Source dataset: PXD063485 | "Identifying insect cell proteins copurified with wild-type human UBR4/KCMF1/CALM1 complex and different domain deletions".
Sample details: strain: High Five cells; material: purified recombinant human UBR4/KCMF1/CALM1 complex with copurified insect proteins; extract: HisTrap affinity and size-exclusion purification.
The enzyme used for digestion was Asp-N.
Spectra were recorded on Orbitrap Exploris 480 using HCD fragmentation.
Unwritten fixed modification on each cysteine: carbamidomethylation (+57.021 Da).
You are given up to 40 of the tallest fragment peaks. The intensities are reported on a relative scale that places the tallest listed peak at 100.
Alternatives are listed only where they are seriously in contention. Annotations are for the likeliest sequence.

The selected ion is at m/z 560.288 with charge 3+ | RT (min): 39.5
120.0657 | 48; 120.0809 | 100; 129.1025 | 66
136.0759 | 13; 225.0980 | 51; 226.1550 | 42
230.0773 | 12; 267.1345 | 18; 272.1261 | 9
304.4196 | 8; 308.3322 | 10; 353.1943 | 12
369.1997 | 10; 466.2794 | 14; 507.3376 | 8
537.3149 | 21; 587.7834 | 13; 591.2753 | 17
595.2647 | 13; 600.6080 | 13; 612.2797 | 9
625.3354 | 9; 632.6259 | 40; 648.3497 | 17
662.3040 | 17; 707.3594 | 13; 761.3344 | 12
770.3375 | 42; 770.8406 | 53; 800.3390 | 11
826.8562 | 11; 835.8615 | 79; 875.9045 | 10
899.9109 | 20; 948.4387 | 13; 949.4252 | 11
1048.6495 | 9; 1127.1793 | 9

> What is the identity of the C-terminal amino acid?
The residue is threonine (T).

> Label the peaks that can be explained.
y1 +T at 120.0657; y2 +F at 267.1345; b2 +SH at 225.0980; b3 +K at 353.1943; b4 +L at 466.2794; b5 +A at 537.3149; b7^2 +AE at 369.1997; b12^2 at 625.3354; AAE internal at 272.1261; F immonium at 120.0809; Y immonium at 136.0759

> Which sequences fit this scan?
SHKLAAEAQQKGYFT (secure)

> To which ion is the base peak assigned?
What appears at m/z 120.0809 is F immonium, namely the immonium ion of phenylalanine.

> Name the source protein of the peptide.
acetyl-CoA C-acyltransferase (LOC113506203, A0A7E5WVJ1), residues 243 to 257; it is shared, with other genes numbering 1.

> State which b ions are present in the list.
b2, b3, b4, b5, b7 and b12.